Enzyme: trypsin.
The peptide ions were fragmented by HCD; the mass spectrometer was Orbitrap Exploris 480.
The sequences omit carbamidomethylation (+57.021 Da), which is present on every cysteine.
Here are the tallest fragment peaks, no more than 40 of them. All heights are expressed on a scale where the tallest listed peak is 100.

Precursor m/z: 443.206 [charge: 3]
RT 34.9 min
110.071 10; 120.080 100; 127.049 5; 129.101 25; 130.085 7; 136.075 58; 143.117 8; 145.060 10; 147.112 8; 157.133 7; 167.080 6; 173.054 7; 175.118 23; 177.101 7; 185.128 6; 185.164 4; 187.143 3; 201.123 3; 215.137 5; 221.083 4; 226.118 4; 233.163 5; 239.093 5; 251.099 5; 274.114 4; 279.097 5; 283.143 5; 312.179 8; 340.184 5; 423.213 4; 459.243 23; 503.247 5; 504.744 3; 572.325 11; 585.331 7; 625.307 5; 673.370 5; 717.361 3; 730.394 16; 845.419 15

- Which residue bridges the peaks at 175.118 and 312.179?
  Spacing 137.061 -> histidine (H), residue mass 137.059.

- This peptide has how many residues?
  Residues: 11.

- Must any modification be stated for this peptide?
  No, none.

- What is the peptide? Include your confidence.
  1) DGFYDGTIFHR - very strong

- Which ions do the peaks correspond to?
  m/z 120.080: immonium F
m/z 136.075: immonium Y
m/z 459.243: y3
m/z 175.118: y1
m/z 730.394: y6
m/z 845.419: y7
m/z 572.325: y4
m/z 110.071: immonium H
m/z 145.060: a2
m/z 312.179: y2
m/z 173.054: b2
m/z 251.099: YD-CO internal
m/z 215.137: TI internal
m/z 279.097: YD internal
m/z 673.370: y5
m/z 423.213: y7++
m/z 187.143: TI-CO internal
m/z 504.744: y8++

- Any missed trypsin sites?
  Missed sites: 0.